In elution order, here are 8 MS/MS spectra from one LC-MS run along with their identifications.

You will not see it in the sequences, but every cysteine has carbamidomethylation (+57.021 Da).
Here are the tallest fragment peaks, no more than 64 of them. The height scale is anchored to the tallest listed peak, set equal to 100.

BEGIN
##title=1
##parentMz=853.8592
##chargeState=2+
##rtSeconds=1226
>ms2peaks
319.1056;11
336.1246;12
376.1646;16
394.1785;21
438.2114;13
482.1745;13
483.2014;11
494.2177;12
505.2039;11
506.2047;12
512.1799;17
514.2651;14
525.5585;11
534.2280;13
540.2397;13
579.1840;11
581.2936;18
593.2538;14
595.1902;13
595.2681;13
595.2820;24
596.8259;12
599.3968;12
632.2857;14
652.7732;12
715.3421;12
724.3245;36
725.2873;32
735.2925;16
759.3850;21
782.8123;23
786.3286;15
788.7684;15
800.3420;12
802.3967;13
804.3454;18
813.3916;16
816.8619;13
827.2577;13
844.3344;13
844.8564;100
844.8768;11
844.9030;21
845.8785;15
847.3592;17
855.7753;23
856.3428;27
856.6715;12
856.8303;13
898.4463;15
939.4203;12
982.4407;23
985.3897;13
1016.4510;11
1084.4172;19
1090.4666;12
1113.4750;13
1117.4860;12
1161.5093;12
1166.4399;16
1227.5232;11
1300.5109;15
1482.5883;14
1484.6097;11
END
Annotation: 844.8564 p-H2O²⁺ | 725.2873 y6 | 856.3428 y7 | 595.2820 b6 | 982.4407 b9 | 394.1785 y3 | 376.1646 y3-H2O | 1113.4750 b10 | 483.2014 b9-NH3²⁺ | 505.2039 y4-H2O
Peptide candidates:
1. HSAGELQQMMAECSK - strong, 90%
Modified residues: only the fixed ones; Backbone bonds with an ion: 5 of 14

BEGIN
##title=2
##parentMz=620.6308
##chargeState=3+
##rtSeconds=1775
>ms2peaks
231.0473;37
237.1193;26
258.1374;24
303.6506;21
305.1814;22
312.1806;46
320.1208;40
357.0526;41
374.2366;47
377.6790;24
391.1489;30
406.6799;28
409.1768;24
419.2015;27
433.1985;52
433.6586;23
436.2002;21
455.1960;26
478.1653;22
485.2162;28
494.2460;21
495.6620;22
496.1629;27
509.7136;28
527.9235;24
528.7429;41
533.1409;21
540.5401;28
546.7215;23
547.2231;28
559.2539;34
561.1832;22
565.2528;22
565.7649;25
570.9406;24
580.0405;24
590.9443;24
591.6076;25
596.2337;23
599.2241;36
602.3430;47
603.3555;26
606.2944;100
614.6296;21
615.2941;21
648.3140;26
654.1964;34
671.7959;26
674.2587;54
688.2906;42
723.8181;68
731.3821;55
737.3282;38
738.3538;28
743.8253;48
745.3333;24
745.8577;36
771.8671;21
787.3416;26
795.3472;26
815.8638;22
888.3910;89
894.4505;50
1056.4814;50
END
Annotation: 606.2944 b6 | 731.3821 y6 | 433.1985 b8²⁺ | 894.4505 y7 | 743.8253 b13²⁺ | 602.3430 y5 | 374.2366 y3 | 737.3282 b7 | 565.2528 b10²⁺ | 303.6506 b6²⁺ | 494.2460 int. KPHM | 614.6296 p-H2O³⁺
Peptide candidates:
1. AGDKPHMQTYEIDLNK - strong, 90%
Modified residues: none; Backbone bonds with an ion: 7 of 15

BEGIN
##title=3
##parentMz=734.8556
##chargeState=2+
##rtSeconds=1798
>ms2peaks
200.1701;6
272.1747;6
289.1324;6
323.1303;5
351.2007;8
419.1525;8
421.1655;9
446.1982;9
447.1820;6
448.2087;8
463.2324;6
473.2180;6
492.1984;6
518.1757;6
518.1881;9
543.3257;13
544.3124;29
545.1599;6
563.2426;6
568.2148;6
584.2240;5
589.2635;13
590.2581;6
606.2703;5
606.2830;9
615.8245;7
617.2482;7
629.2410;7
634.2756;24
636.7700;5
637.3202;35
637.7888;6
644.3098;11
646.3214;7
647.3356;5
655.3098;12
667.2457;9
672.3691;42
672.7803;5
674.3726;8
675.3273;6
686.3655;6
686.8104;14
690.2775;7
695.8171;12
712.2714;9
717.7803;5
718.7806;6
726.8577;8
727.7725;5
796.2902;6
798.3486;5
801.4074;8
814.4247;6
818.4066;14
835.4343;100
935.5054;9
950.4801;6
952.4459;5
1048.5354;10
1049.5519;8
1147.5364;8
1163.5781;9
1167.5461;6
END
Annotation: 835.4343 y6 | 672.3691 y5 | 544.3124 y4 | 634.2756 b6 | 818.4066 y6-NH3 | 655.3098 y10-NH3²⁺ | 1048.5354 y8 | 606.2830 a6 | 1163.5781 y9 | 518.1881 b5-NH3 | 421.1655 b4 | 617.2482 b6-NH3 | 492.1984 int. YDNV
Peptide candidates:
1. AAYDNVYQQLQR - strong, 90%
Modified residues: none; Backbone bonds with an ion: 5 of 11

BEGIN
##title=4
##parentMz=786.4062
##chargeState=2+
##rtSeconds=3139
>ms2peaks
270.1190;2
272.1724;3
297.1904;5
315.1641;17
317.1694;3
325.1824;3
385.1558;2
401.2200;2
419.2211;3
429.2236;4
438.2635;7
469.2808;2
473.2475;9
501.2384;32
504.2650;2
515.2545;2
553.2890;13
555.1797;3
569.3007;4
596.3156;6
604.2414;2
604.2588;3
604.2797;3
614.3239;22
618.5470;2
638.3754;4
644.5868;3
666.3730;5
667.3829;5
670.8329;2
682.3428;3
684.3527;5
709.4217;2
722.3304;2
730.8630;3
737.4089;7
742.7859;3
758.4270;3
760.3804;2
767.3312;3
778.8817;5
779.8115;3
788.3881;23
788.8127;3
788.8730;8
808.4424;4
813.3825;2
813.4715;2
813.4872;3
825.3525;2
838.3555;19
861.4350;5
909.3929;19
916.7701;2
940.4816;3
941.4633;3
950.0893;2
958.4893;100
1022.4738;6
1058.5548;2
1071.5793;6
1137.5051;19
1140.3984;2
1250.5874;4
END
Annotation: 958.4893 y9 | 501.2384 b4 | 614.3239 b5 | 315.1641 b3 | 473.2475 a4 | 1071.5793 y10 | 596.3156 b5-H2O | 684.3527 y12-H2O²⁺ | 861.4350 y8 | 941.4633 y9-NH3 | 940.4816 y9-H2O
Peptide candidates:
1. SVQWIPGPEFQGVK - strong, 90%
Modified residues: none; Backbone bonds with an ion: 4 of 13

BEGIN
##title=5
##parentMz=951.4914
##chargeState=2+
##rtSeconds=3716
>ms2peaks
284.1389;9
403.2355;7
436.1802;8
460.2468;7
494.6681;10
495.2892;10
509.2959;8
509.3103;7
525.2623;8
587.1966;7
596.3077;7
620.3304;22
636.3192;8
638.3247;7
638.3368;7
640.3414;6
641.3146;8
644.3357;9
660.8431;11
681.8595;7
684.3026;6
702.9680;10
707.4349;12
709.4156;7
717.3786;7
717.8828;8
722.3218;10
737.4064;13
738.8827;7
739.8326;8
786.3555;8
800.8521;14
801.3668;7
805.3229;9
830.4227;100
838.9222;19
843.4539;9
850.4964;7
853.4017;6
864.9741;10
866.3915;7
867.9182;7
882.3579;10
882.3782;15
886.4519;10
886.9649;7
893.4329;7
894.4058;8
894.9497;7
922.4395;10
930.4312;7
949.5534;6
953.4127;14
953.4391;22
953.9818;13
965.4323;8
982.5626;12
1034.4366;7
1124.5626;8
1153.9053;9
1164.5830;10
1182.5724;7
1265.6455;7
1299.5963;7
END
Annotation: 830.4227 y17²⁺ | 620.3304 b7-H2O | 882.3782 y8 | 953.4127 y9 | 737.4064 b8 | 495.2892 int. PGGALV | 525.2623 b6 | 850.4964 b9 | 886.9649 y18²⁺ | 638.3368 b7 | 709.4156 a8 | 949.5534 b10
Peptide candidates:
1. EIPGGALVLVASYDDPGTK - strong, 90%
Modified residues: none; Backbone bonds with an ion: 8 of 18

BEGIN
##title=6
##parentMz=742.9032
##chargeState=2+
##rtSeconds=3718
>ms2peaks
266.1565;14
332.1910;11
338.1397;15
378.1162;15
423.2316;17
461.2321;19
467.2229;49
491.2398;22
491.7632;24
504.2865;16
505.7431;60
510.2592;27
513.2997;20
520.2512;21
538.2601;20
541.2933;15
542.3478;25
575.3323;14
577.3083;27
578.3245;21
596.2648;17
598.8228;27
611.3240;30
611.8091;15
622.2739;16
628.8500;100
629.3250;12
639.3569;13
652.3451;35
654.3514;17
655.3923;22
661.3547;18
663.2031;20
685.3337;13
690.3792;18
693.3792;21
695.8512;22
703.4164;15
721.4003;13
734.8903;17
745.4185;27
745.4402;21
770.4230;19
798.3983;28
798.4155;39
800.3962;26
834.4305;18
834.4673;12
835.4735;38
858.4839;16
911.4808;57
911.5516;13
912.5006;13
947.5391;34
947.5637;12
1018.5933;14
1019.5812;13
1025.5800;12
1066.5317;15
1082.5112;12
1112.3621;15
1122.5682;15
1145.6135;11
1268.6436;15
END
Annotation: 628.8500 y11²⁺ | 911.4808 b8 | 467.2229 b4 | 798.4155 b7 | 577.3083 b10²⁺ | 520.2512 b5-H2O | 578.3245 y10²⁺ | 538.2601 b5 | 461.2321 y4 | 423.2316 int. LTHA | 1018.5933 y9 | 834.4673 y7 | 947.5637 y8 | 332.1910 y3
Peptide candidates:
1. DLTHAIFILENAK - very strong, 99%
Modified residues: none; Backbone bonds with an ion: 9 of 12

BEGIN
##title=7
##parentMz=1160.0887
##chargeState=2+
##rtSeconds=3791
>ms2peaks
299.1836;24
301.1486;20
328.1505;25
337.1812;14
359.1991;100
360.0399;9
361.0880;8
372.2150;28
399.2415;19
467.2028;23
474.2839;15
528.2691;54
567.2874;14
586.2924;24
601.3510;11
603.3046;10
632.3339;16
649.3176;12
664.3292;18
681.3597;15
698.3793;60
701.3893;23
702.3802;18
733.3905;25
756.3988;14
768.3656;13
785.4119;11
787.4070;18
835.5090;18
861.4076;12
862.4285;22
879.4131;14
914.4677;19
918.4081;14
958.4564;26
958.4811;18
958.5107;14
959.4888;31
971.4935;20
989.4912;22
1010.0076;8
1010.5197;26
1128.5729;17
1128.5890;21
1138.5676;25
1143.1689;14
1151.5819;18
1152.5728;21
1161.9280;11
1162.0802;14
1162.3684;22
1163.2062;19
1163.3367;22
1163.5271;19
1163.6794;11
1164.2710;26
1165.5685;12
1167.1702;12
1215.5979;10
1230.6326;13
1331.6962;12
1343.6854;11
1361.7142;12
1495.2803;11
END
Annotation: 359.1991 y3 | 698.3793 b8 | 528.2691 b6 | 701.3893 y7 | 989.4912 b11 | 1128.5890 y12 | 301.1486 b3 | 971.4935 b11-H2O | 1151.5819 p-NH3²⁺ | 958.4811 y10 | 681.3597 b8-NH3 | 567.2874 b7-H2O | 1230.6326 b14-H2O | 1361.7142 b15 | 785.4119 b9 | 1343.6854 b15-H2O | 1010.0076 y22²⁺
Peptide candidates:
1. TQAGGLGISGFTTGLGEATAGLPSR - strong, 90%
Modified residues: none; Backbone bonds with an ion: 9 of 24

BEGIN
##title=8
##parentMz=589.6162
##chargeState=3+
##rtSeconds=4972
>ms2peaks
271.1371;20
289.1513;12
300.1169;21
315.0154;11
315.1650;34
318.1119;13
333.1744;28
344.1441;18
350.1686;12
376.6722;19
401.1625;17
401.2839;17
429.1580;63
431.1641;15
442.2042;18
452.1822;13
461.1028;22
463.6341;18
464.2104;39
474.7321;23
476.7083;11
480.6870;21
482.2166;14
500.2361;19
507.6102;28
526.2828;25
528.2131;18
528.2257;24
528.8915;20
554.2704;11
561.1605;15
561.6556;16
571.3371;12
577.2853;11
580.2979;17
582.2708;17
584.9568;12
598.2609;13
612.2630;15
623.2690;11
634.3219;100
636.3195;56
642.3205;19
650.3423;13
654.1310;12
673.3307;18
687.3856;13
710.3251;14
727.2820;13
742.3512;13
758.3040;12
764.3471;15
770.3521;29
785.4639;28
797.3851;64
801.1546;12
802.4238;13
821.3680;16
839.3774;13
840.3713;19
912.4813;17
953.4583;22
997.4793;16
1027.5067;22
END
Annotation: 634.3219 y6 | 797.3851 y7 | 429.1580 b4 | 464.2104 y4 | 315.1650 y3-H2O | 770.3521 b7 | 333.1744 y3 | 528.2257 b5 | 300.1169 b3 | 344.1441 int. DEV | 401.1625 a4 | 318.1119 int. MEG | 839.3774 b8-H2O | 742.3512 a7 | 289.1513 y5²⁺
Peptide candidates:
1. SPDEVLESIYGLMEGK - very strong, 99%
Modified residues: none; Backbone bonds with an ion: 9 of 15

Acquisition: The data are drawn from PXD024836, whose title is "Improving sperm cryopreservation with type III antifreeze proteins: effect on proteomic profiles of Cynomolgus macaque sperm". Sample details: organism: Macaca fascicularis; material: sperm. Proteolysis: trypsin. Source instrument: timsTOF Pro.